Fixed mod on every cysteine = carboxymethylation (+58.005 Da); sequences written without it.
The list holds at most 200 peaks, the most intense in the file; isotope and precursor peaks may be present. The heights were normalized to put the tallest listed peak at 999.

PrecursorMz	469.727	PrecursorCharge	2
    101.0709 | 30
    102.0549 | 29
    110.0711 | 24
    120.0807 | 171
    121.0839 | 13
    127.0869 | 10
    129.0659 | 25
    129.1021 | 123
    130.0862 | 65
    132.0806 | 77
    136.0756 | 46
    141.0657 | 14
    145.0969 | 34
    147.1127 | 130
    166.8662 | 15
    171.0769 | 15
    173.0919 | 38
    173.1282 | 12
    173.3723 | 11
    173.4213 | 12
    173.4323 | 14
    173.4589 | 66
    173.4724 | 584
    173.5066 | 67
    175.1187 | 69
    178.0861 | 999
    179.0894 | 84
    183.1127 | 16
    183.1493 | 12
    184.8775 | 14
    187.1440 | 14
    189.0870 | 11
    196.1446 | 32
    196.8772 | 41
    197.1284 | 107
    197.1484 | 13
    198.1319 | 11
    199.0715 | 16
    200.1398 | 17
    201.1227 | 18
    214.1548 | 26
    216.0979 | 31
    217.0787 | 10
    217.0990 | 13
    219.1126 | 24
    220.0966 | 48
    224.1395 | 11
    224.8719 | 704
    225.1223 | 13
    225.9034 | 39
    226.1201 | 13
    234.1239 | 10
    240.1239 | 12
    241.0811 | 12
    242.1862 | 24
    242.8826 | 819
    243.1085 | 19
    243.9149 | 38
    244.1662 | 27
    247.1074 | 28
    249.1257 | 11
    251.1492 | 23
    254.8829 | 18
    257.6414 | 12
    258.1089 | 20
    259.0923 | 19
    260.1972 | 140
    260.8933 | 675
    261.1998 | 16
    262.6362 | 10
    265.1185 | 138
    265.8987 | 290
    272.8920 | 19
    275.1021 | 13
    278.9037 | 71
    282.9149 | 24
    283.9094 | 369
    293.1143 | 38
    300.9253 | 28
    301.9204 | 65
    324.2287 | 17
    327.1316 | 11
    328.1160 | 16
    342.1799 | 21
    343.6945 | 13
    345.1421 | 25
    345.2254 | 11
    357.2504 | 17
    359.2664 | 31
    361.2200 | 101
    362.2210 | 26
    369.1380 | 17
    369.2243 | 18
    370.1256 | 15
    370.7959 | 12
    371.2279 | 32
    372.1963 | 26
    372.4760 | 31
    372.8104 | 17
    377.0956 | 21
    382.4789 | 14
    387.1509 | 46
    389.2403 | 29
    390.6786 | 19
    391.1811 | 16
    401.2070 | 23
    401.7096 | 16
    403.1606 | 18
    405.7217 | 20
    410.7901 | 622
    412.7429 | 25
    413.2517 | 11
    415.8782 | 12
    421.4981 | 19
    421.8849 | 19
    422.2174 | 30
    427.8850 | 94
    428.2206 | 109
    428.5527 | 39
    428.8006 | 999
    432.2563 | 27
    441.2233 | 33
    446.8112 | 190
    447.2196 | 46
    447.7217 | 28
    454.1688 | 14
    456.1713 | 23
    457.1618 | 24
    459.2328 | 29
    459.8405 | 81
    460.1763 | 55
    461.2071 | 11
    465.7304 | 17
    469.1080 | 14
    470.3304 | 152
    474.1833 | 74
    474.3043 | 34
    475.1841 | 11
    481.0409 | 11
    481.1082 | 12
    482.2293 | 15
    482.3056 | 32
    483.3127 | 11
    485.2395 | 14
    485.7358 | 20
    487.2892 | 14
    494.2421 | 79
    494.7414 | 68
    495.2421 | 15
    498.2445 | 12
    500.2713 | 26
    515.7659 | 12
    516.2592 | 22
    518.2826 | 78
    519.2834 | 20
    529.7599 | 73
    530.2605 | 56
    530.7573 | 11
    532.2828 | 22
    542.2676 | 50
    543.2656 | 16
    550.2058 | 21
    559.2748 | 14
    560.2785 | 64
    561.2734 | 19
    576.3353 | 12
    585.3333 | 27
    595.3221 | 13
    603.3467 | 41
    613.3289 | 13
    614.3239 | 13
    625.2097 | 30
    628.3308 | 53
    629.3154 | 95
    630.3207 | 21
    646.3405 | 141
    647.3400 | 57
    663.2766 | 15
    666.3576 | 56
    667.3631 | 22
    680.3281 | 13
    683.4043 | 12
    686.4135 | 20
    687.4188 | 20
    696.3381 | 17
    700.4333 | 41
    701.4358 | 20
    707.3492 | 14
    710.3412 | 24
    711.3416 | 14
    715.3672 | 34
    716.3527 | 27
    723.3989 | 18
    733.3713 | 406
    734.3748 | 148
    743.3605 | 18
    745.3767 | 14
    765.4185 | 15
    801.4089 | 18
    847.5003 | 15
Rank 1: EYQEEIK, probable, 90%
Theoretical neutral mass: 937.4393 Da
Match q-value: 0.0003
Stretches of unproven order: E1-Y2
Interpreted peaks: 101.0709 -> Q immonium; 102.0549 -> a1+; 129.1021 -> y1-H2O+; 130.0862 -> y1-NH3+; 136.0756 -> Y immonium; 147.1127 -> y1+; 242.1862 -> y2-H2O+; 260.1972 -> y2+; 261.1998 -> y2+ 13C; 265.1185 -> a2+; 275.1021 -> b2-H2O+; 293.1143 -> b2+; 371.2279 -> y3-H2O+; 389.2403 -> y3+; 403.1606 -> b3-H2O+; 500.2713 -> y4-H2O+; 518.2826 -> y4+; 519.2834 -> y4+ 13C; 628.3308 -> y5-H2O+; 629.3154 -> y5-NH3+; 630.3207 -> y5-NH3+ 13C; 646.3405 -> y5+; 647.3400 -> y5+ 13C

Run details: Organism(s): Sus scrofa. The study compares the proteomes of decellularized extracellular matrix (dECM) biomaterials from two porcine tissue sources. Native vocal fold tissue, vocal fold dECM, and a commercial small intestinal submucosa dECM were each analysed in six runs. The sample: material: vocal fold; treatment: decellularized. The sample was digested using trypsin. The mass spectrometer used for acquisition was Orbitrap Fusion.